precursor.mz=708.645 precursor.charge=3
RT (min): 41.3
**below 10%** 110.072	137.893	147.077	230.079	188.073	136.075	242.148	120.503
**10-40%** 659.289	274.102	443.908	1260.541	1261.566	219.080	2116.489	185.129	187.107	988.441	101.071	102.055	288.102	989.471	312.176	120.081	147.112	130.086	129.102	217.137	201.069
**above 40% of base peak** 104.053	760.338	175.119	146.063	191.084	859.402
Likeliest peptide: MSSGEMLQGNTEVTSEMHR - very likely
Modified residues: none
Chemical formula: C83H138N26O33S3
Monoisotopic mass: 2122.9082 Da
Share of listed intensity explained: 67%
Backbone bonds with an ion: 8 of 18
Protein: Methyl-accepting chemotaxis protein (FUT82_16140, A0A0B7GWI5)
Protein positions: 545-563
Peaks accounted for: {"imm(Q)": 101.071, "imm(E)": 102.055, "imm(M)": 104.053, "imm(H)": 110.072, "y1": 175.119, "a2": 191.084, "b2-H2O": 201.069, "b2": 219.080, "internal-LQ": 242.148, "internal-SGE": 274.102, "b3-H2O": 288.102, "y2": 312.176, "y5": 659.289, "y6": 760.338, "y7": 859.402, "y8": 988.441, "y11": 1260.541}

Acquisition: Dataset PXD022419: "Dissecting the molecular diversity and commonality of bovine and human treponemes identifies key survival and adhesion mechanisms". Sample conditions: material: cell pellet. enzyme=trypsin. Spectra from Q Exactive.